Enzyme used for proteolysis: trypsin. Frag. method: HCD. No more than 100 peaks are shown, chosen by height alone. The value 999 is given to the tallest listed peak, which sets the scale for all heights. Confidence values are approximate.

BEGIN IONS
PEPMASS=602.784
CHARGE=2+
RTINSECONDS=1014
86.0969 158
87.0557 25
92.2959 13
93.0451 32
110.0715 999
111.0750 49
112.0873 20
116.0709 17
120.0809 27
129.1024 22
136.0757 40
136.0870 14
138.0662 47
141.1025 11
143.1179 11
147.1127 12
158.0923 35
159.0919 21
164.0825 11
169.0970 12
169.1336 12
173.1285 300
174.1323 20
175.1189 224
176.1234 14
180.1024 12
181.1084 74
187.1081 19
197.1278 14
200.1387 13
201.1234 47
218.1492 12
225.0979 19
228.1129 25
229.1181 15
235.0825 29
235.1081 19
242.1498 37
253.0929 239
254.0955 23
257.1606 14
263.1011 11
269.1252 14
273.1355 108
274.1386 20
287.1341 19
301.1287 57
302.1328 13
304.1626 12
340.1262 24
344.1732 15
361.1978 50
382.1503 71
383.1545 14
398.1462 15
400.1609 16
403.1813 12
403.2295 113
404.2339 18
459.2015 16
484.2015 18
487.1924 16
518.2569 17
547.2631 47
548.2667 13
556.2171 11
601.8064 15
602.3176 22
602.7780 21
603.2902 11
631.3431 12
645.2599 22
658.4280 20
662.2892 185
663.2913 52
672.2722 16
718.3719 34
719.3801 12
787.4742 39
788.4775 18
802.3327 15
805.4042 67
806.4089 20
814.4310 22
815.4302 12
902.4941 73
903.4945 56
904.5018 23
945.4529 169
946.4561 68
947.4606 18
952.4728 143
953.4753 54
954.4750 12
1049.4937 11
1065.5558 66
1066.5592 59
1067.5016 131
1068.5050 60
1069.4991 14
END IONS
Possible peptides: {"HDFSSIDVER": "99%"}
Modified residues: none
Neutral mass: 1203.553 Da
Explained peaks: 86.10 is imm. L/I, 110.07 is imm. H, 111.08 is imm. H M+1, 112.09 is imm. R-NH3, 120.08 is imm. F, 158.09 is y1-NH3, 173.13 is internal SI-CO, 174.13 is internal SI-CO M+1, 175.12 is y1, 176.12 is y1 M+1, 201.12 is internal SI, 225.10 is a2, 229.12 is internal ID, 235.08 is b2-H2O, 235.11 is internal FS, 253.09 is b2, 254.10 is b2 M+1, 263.10 is internal DF, 287.13 is y2-NH3, 304.16 is y2, 382.15 is b3-H2O, 383.15 is b3-H2O M+1, 400.16 is b3, 403.18 is internal SSID, 403.23 is y3, 404.23 is y3 M+1, 459.20 is a4, 487.19 is b4, 518.26 is y4, 556.22 is b5-H2O, 631.34 is y5, 718.37 is y6, 719.38 is y6 M+1, 802.33 is b7, 805.40 is y7, 806.41 is y7 M+1, 952.47 is y8, 953.48 is y8 M+1, 954.48 is y8 M+2, 1049.49 is y9-H2O, 1067.50 is y9, 1068.51 is y9 M+1, 1069.50 is y9 M+2